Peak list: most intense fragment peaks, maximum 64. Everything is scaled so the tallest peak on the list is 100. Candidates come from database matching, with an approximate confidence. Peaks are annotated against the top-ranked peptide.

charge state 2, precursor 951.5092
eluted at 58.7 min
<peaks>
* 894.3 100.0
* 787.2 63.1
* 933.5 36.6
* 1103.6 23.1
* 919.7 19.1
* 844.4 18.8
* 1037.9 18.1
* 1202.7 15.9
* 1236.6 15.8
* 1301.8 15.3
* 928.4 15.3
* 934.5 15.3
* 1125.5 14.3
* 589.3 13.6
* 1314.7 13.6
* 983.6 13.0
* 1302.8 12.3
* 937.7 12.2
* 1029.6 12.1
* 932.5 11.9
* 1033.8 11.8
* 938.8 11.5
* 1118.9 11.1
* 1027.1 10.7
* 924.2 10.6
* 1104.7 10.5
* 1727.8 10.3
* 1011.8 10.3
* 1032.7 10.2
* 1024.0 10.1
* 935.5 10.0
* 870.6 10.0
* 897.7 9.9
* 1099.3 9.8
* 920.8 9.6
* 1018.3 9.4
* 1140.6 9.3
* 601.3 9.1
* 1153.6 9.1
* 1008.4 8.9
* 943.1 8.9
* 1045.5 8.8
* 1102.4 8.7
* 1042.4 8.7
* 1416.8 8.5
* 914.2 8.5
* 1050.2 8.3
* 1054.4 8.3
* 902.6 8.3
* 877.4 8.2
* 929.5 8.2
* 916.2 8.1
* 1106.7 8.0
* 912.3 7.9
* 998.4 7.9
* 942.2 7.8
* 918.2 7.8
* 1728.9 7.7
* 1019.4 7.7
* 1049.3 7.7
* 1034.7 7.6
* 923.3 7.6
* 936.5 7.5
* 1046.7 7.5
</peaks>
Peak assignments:
919.7  y7
1032.7  y8 +I
1103.6  y9 +A
1202.7  y10 +V
1301.8  y11 +V
1416.8  y12 +D
787.2  y13++ +R
844.4  y14++ +D
894.3  y15++ +V
601.3  b5
870.6  b8 +VVA
983.6  b9 +I
1727.8  b15
902.6  y7-NH3
920.8  y7 isotope
1104.7  y9 isotope
1302.8  y11 isotope
1728.9  b15 isotope
Rank 1: DVDRDVVAIFQLVQER 99%
Elemental formula: C83H136N24O27; Monoisotopic mass: 1901.0007 Da; Precursor error: +1.7 ppm; Intensity explained: 43%; Source protein: Ferroxidase-like protein (FOX1, Q8LL91); Protein positions: 279-294; Neutral mass: 1901.004 Da; Residues whose order the peaks leave open: F10-E15

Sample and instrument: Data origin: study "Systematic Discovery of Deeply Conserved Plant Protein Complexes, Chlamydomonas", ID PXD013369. Organism(s): Chlamydomonas reinhardtii. Recorded for this sample: run type: fraction series; material: whole cells; fraction: 50. Proteins were proteolysed with trypsin. The fragments were produced by CID. MS2 resolution: low (0.5 m/z tolerance).